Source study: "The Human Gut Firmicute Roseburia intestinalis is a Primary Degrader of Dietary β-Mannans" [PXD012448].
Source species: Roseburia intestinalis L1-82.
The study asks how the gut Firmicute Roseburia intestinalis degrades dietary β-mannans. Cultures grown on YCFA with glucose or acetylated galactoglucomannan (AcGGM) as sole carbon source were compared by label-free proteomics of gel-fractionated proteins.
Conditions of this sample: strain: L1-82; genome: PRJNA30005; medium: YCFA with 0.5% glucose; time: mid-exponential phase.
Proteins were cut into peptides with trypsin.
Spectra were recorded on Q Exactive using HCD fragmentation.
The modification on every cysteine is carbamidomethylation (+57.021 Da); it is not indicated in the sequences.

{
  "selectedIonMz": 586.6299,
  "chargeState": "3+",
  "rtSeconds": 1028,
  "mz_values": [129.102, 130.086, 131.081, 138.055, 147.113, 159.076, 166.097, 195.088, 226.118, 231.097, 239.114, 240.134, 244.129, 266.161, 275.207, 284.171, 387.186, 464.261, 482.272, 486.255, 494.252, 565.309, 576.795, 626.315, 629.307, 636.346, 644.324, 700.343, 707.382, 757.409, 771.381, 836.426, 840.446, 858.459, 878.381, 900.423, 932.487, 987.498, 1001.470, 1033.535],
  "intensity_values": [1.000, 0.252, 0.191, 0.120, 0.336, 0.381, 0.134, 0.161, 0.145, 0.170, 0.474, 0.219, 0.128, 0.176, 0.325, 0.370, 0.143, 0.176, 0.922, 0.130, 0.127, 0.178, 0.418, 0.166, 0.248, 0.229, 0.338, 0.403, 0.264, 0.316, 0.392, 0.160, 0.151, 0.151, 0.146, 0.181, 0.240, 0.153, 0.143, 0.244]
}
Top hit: TGLDKEITEAAM[Oxidation]PTHK [99%]
Matched intensity: 80%
Bonds covered: 11 of 15
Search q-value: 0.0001
Protein match: Acetate kinase (ackA, C7GEX0)
Position in protein: 45-60
Interpreted peaks: 129.10 [y1-H2O] | 130.09 [y1-NH3] | 131.08 [a2] | 147.11 [y1] | 159.08 [b2] | 231.10 [TE internal] | 239.11 [TH internal] | 244.13 [DK internal] | 266.16 [y2-H2O] | 284.17 [y2] | 387.19 [b4] | 464.26 [y4-H2O] | 482.27 [y4] | 486.26 [LDKE internal] | 494.25 [b9 2+] | 565.31 [y5-CH4SO] | 626.32 [b6-H2O] | 629.31 [y5] | 636.35 [y6-CH4SO] | 644.32 [b6] | 700.34 [y6] | 707.38 [y7-CH4SO] | 757.41 [b7] | 771.38 [y7] | 836.43 [y8-CH4SO] | 840.45 [b8-H2O] | 858.46 [b8] | 900.42 [y8] | 987.50 [b9] | 1001.47 [y9]